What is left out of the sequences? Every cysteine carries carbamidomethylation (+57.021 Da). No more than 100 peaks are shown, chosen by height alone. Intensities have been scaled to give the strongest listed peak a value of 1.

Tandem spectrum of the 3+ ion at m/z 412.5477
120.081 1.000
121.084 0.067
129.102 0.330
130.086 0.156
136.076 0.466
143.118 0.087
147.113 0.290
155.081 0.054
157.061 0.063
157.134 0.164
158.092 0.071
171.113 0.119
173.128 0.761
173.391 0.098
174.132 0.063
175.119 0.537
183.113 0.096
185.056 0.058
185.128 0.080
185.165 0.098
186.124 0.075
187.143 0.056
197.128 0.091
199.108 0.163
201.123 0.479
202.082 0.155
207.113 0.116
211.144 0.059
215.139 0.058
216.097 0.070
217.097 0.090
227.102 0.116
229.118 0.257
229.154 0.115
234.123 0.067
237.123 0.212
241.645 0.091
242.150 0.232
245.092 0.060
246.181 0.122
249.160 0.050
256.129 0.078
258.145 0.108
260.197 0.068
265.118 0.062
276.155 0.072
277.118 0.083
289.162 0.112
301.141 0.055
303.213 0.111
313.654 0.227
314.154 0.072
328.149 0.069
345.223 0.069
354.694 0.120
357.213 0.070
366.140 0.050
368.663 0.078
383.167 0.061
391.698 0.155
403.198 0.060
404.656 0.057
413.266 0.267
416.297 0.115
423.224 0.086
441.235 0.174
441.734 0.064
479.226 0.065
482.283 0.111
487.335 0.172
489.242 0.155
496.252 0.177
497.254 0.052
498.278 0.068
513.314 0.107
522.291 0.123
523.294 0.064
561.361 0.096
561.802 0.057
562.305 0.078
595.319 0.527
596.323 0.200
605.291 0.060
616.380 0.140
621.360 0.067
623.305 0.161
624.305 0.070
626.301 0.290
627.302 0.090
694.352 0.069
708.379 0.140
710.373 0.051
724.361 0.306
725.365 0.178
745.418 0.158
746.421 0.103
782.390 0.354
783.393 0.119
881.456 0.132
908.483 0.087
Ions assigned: 175.119 y1 +R | 303.213 y2 +K | 416.297 y3 +L | 487.335 y4 +A | 616.380 y5 +E | 745.418 y6 +E | 908.483 y7 +Y | 227.102 b2 +PE | 328.149 b3 +T | 158.092 y1-NH3 | 199.108 a2 | 136.076 imm Y | 746.421 y6 13C
Sequence: PETYEEALKR, 99%
Elemental formula: C54H86N14O19
Calculated mass: 1234.6194 Da
Mass error: +1.5 ppm
Bonds covered: 8 of 9
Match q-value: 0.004
Peptide ends: one end was not made by the enzyme

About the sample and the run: Sample details: organism: human gut microbiota; material: fecal microbes (stool). Digest: trypsin. Acquisition: HCD on Orbitrap Fusion.